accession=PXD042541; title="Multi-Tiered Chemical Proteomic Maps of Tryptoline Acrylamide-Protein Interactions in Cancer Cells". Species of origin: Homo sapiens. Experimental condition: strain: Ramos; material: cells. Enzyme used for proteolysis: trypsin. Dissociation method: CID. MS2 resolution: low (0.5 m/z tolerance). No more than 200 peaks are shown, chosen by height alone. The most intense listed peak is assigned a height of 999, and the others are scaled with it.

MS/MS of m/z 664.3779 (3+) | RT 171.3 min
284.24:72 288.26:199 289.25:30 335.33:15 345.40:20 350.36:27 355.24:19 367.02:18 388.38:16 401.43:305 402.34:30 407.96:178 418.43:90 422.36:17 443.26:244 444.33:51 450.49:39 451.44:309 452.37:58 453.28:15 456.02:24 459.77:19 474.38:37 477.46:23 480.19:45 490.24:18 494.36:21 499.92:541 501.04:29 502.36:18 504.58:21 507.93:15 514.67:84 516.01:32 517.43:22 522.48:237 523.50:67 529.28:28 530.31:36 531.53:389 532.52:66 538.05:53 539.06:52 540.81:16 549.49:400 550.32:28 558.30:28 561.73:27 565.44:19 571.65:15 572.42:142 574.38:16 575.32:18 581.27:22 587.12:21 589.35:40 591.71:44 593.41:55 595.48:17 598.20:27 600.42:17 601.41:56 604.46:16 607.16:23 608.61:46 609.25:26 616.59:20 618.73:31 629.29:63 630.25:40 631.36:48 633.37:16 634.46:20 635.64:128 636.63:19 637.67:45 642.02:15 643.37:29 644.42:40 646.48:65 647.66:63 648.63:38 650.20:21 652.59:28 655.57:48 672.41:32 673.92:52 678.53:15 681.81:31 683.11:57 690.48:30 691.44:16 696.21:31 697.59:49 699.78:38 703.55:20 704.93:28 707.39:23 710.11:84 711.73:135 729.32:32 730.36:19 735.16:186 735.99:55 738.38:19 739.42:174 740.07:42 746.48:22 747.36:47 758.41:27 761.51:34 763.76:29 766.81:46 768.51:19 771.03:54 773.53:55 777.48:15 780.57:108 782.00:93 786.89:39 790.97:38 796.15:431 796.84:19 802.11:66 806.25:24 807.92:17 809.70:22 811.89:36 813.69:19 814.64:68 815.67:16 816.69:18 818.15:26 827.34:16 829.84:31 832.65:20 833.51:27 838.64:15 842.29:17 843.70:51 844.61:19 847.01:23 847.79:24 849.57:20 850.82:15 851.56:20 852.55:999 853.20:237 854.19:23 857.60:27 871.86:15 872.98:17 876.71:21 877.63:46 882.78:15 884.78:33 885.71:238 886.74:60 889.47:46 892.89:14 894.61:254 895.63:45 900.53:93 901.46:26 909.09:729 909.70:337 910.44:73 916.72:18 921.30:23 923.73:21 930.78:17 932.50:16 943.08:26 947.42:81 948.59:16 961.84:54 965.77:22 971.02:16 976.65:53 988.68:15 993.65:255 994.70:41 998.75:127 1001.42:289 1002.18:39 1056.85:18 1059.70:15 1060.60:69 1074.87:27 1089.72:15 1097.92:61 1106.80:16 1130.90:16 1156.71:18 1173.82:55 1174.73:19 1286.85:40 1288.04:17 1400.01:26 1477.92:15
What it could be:
#1 (tmtpro)-LLPADALVNC(triox)DLLLR (confidence 90%)
Formula: C81[13C]7H152N20[15N]2O27S | Theoretical neutral mass: 1990.1094 Da | Mass error: +1.3 ppm | Protein's organism: Homo sapiens | Measured neutral mass: 1990.112 Da | Order taken from the database: P3-D5, C10-D11
Assignments: 288.26: y2+, 401.43: y3+, 402.34: y3+ isotope, 407.96: b5++, 418.43: b1+, 499.92: b7++, 514.67: y4+, 531.53: b2+, 532.52: b2+ isotope, 549.49: b8++, 739.42: b11++, 780.57: y6+, 796.15: b12++, 814.64: b5+, 815.67: b5+ isotope, 852.55: b13++, 885.71: b6+, 886.74: b6+ isotope, 894.61: y7+, 895.63: y7+ isotope, 909.09: b14++, 993.65: y8+, 994.70: y8+ isotope, 998.75: b7+